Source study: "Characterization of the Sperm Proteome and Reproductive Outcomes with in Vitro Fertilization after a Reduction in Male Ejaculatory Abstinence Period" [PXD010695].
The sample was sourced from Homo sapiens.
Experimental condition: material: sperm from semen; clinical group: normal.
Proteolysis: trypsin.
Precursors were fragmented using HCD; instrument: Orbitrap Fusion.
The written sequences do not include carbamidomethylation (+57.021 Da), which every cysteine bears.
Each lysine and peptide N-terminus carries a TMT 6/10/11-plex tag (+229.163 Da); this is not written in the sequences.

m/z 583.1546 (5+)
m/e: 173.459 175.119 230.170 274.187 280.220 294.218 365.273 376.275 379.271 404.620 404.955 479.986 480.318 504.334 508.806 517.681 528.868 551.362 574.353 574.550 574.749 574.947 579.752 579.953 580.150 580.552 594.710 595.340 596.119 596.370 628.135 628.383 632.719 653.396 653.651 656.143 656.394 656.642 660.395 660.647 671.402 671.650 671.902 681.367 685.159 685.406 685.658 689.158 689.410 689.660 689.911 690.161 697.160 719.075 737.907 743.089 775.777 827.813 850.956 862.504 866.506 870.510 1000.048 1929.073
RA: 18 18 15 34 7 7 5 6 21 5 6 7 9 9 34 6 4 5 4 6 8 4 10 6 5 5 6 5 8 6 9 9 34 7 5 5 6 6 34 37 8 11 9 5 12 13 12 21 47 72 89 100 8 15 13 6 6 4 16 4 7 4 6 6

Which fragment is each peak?
175.119 is y1 | 274.187 is y2 | 508.806 is y6^2+ | 681.367 is y9^2+ | 737.907 is y10^2+ | 850.956 is y12^2+ | 719.075 is y14^3+ | 775.777 is y16^3+ | 294.218 is b1^2+ | 379.271 is b3^2+ | 404.620 is b5^3+ | 479.986 is b7^3+ | 517.681 is b8^3+ | 551.362 is b9^3+ | 632.719 is b11^3+ | 579.752 is precursor-17^5+ | 230.170 is whole tag | 404.955 is b5^3+ 13C | 480.318 is b7^3+ 13C | 579.953 is precursor-17^5+ 13C | 580.150 is precursor-17^5+ 13C2

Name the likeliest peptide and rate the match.
KVAPKPELTEDQKQEVR
Reliability: 0.99
Could also be: none found

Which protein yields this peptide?
Centrin-1 (CETN1, Q12798), residues 18 to 34.

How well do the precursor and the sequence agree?
With a calculated m/z of 583.1536, the error comes to +1.8 ppm.

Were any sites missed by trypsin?
Yes; the enzyme missed 2, after K1 and K13.

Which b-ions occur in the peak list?
b1, b3, b5, b7, b8, b9 and b11.